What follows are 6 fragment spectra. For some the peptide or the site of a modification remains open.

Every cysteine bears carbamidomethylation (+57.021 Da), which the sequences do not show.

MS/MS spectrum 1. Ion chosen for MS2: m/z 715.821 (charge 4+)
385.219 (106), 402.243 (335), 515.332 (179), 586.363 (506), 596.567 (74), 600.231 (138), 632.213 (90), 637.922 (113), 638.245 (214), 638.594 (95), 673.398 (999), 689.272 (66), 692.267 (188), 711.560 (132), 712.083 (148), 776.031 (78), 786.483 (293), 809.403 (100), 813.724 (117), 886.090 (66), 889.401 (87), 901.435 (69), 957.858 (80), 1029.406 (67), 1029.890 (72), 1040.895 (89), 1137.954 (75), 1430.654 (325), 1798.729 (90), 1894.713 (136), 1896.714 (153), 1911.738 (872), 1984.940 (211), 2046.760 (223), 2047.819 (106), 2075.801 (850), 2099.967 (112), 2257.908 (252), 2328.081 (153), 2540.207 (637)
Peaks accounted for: {"y6": 673.40, "b15": 1911.74, "y21": 2540.21, "y5": 586.36, "y3": 402.24, "y7": 786.48, "b18-17": 2257.91, "y16": 1984.94, "y4": 515.33, "b15-17": 1894.71, "prec-17(4+)": 711.56, "y20(3+)": 813.72, "y17": 2099.97, "y3-17": 385.22, "y19(3+)": 776.03, "b18(2+)": 1137.95, "b16-17(2+)": 1029.41}
Match: CCTLPEDQRLPCVEDYLSAILNR, carrying a calcium ion in place of two protons (+37.947 Da) at an undetermined site - 90%

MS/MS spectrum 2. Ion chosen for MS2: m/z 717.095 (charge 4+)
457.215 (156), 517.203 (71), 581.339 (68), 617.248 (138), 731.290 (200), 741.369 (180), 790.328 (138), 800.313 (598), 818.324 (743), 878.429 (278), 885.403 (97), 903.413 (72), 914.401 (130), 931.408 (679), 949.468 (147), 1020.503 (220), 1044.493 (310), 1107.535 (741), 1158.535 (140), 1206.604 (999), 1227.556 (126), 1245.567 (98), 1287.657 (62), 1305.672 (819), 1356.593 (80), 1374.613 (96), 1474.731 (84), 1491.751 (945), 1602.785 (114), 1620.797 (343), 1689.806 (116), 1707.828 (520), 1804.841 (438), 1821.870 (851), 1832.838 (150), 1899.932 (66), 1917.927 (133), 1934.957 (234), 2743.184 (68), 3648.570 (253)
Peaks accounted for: no ion series assigned
Match: no peptide assigned

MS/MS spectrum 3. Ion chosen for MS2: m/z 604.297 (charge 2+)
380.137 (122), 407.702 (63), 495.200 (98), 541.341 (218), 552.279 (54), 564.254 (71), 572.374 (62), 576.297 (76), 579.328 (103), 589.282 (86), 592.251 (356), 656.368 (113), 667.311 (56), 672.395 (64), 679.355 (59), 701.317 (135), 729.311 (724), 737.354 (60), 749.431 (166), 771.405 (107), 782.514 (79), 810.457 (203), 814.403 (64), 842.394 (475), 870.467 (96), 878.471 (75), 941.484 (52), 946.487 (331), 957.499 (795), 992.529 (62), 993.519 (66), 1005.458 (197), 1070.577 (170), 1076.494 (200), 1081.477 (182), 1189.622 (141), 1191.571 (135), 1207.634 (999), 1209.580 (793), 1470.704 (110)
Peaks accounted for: {"b6": 729.31, "b7": 842.39, "b5": 592.25, "b9": 1076.49, "b8": 1005.46, "a6": 701.32, "b3-18": 380.14, "b4": 495.20, "a5": 564.25, "a7": 814.40, "PPHIYA internal": 679.36, "y8": 941.48}
Match: HEMPPHIYAI - 99%

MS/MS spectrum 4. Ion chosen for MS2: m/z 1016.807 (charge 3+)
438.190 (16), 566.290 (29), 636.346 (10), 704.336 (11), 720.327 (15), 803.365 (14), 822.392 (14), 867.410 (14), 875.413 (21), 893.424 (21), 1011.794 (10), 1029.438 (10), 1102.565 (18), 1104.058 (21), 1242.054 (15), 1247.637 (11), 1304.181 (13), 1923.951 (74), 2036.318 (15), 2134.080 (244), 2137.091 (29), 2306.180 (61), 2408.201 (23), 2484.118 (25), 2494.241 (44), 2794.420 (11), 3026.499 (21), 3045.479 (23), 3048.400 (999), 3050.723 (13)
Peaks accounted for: {"prec": 3048.40, "b5": 566.29, "y21(2+)": 1242.05, "y9": 1029.44}
Match: LDSLHPDLIYNVSWNHN(+0.98)GSLFCSACK - 40% or LDSLHPDLIYNVSWN(+0.98)HNGSLFCSACK - 5% or LDSLHPDLIYN(+0.98)VSWNHNGSLFCSACK - 5%
Localization is not certain.

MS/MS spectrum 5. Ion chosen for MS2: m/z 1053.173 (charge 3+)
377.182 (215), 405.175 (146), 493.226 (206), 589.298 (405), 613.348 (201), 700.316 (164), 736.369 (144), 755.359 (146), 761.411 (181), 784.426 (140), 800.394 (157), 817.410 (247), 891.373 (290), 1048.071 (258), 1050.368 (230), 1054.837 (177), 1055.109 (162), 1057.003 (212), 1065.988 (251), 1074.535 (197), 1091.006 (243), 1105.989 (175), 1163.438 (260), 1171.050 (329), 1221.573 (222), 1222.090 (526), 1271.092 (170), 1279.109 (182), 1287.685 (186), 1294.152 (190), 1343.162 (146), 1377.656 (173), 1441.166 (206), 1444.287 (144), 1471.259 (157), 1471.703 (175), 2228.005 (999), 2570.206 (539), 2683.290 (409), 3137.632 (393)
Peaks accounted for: {"y20": 2228.01, "b6": 589.30, "y21(2+)": 1171.05, "y19(2+)": 1065.99, "b8": 817.41, "a4": 377.18, "y20-17(2+)": 1105.99, "b4": 405.18, "y6": 736.37}
Match: AFADALEVIPMALSENSGMNPIQTMTEVR and a sodium ion in place of a proton (+21.982 Da), position not fixed by the fragments - 40%

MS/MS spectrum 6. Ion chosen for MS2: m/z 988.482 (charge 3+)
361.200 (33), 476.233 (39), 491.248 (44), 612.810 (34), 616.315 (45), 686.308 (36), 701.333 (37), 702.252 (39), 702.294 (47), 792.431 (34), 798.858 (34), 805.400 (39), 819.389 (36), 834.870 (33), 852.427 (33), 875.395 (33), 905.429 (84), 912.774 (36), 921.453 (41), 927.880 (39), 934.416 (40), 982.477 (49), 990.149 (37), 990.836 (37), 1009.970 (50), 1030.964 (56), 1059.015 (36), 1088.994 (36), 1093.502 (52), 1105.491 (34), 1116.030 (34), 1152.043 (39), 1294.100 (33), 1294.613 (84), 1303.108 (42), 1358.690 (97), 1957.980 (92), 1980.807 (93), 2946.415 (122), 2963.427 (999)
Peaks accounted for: {"prec": 2963.43, "b13": 1358.69, "y8": 905.43, "y19-18(2+)": 1030.96, "prec-18(3+)": 982.48, "b17-17(2+)": 921.45, "y4": 476.23, "b21(2+)": 1116.03, "y10": 1105.49, "y24(2+)": 1294.10}
Match: KTFPTVNPSTGEVICQVAEGN(+0.98)KEDVDK - 55%

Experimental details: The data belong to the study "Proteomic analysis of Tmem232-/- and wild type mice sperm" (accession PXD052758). Species of origin: Mus musculus. The digesting enzyme was trypsin. Data acquired on timsTOF Pro. These are deconvoluted peaks, so an ion of higher charge, the precursor included, can appear at its 1+ m/z.